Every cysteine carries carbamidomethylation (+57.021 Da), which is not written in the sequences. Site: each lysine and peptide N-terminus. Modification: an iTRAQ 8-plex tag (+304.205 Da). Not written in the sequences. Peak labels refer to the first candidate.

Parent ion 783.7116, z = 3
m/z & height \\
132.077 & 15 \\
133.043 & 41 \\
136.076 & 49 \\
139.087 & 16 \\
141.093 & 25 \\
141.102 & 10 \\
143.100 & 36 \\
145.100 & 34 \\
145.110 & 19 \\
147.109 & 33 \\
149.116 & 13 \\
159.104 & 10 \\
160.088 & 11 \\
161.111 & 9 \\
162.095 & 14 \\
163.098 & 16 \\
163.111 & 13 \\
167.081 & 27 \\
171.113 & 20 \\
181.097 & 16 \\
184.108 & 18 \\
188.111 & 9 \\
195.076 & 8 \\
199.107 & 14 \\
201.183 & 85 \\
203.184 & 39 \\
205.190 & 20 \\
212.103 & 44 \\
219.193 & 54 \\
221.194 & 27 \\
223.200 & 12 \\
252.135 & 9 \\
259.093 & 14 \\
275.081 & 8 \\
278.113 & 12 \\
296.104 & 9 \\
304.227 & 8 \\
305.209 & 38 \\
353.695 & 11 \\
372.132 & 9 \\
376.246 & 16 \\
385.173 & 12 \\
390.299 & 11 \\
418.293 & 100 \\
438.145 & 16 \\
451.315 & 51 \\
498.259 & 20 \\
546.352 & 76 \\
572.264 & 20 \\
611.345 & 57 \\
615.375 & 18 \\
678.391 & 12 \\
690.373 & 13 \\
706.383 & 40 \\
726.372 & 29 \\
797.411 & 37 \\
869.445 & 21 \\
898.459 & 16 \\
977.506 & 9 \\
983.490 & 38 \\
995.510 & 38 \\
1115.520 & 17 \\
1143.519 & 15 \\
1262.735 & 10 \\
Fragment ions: 418.293 b1 | 546.352 b2 | 611.345 y2 | 451.315 y1 | 136.076 imm Y | 133.043 imm C(cam) | 706.383 b3 | 995.510 y6 | 305.209 intact tag | 983.490 b5 | 797.411 y4 | 726.372 y3 | 869.445 b4 | 498.259 y6 2+ | 1115.520 a6 | 898.459 y5 | 438.145 internal CYN | 1143.519 b6 | 678.391 a3 | 385.173 internal PTAD | 390.299 a1 | 372.132 internal NCP | 977.506 y6-H2O
Best hit: LQCYNCPNPTADCK (confidence 99%)
Precursor error: -1.8 ppm
Matched intensity: 48%
Source protein: CD59 glycoprotein (CD59, P13987)
Location: 26-39
Protein's organism: Homo sapiens
Termini: one end was not made by the enzyme
Residues the ladder does not order: P7-N8

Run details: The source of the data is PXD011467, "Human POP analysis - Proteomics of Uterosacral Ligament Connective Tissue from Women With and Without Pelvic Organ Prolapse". Species of origin: Homo sapiens. Tissue ground in liquid nitrogen, extracted in SDS/DTT/Tris buffer at 95 °C with sonication, tryptic digestion, iTRAQ labelling, LC-MS/MS on a Q Exactive. Conditions of this sample: material: uterosacral ligament connective tissue. The digestion used trypsin. The measurements were made on Q Exactive.